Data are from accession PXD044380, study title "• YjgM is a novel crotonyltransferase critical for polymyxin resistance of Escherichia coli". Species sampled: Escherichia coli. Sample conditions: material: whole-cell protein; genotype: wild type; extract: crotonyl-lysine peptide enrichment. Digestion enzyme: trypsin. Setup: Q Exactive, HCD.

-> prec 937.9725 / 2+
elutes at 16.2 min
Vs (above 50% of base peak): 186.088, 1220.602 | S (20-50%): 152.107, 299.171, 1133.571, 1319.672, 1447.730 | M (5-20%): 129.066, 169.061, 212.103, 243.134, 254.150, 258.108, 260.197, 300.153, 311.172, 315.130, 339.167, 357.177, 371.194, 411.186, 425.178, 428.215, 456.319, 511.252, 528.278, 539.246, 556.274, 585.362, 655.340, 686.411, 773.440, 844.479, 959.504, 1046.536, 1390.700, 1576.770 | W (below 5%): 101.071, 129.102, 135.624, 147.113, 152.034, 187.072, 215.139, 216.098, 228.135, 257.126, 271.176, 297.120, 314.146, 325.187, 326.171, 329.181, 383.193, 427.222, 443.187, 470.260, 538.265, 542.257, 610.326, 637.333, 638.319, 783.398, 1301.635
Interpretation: GQIEGAVSSSDASTEK[+68.0262]LK - secure
Molecular formula: C78H131N21O32
Calculated mass: 1873.9269 Da
Error: +1.9 ppm
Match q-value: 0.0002
Stretches of unproven order: G1-Q2
Fragment annotation: 101.071 is immonium Q; 129.066 is internal GA; 129.102 is y_1-H2O+; 147.113 is y_1+; 169.061 is b_2-NH3+; 186.088 is b_2+; 187.072 is internal EG; 215.139 is internal IE-CO; 228.135 is internal GAV; 243.134 is internal IE; 258.108 is internal EGA; 260.197 is y_2+; 271.176 is a_3+; 299.171 is b_3+; 300.153 is internal IEG; 326.171 is internal EK[+68.0262]; 357.177 is internal EGAV; 371.194 is internal QIE; 411.186 is b_4-NH3+; 427.222 is internal TEK[+68.0262]; 428.215 is b_4+; 456.319 is y_3+; 528.278 is a_6+; 538.265 is b_6-H2O+; 539.246 is b_6-NH3+; 556.274 is b_6+; 585.362 is y_4+; 637.333 is b_7-H2O+; 638.319 is b_7-NH3+; 655.340 is b_7+; 686.411 is y_5+; 773.440 is y_6+; 844.479 is y_7+; 959.504 is y_8+; 1046.536 is y_9+; 1133.571 is y_10+; 1220.602 is y_11+; 1319.672 is y_12+; 1390.700 is y_13+; 1447.730 is y_14+; 1576.770 is y_15+